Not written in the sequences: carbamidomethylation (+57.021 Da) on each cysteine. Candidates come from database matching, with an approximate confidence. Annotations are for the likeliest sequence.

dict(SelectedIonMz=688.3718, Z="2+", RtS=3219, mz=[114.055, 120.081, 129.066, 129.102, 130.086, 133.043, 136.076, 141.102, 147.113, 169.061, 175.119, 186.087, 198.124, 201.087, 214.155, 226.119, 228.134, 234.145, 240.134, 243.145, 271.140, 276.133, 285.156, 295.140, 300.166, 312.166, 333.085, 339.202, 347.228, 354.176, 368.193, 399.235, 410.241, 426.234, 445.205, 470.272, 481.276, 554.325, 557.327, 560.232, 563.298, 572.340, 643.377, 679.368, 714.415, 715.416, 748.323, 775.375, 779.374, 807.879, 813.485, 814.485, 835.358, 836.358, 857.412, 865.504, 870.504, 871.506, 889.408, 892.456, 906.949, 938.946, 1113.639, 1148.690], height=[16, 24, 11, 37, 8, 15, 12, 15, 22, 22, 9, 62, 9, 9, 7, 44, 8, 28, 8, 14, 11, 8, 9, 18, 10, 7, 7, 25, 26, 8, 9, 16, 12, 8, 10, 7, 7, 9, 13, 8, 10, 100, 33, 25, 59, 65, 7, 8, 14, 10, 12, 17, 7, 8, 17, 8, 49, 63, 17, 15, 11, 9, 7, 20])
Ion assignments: y1 (175.119), a2 (214.155), y5 (563.298), precursor-H2O^2 (679.368), y7 (779.374), y8 (892.456)
Proposed peptide: QIK(gg)LTDAVMSR
Reliability: 0.90
Mods: a diglycine remnant of ubiquitin on K3 | Molecular formula: C57H102N18O19S | Share of listed intensity explained: 7% | Bond coverage: 4 of 10 | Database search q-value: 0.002 | Measured neutral mass: 1374.729 Da | Residues the ladder does not order: Q1-K3, T5-D6, A7-S10

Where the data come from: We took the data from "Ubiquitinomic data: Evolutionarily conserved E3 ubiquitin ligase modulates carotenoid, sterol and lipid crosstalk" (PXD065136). The sample analysed here came from Phaffia rhodozyma. Proteins were extracted from 12 h cultures in urea buffer, alkylated with iodoacetamide, digested with trypsin and desalted on C18. K-ε-GG peptides were enriched by antibody. Analysis used nanoLC C18 on a Q Exactive HF-X in positive mode, DDA top20 with HCD. Sample conditions: strain: CBS 6938; material: cells; time: 12 h culture; extract: K-ε-GG ubiquitin remnant peptide enrichment. The peptides result from digestion with trypsin. Instrument used: Q Exactive HF-X. Fragmentation used: HCD.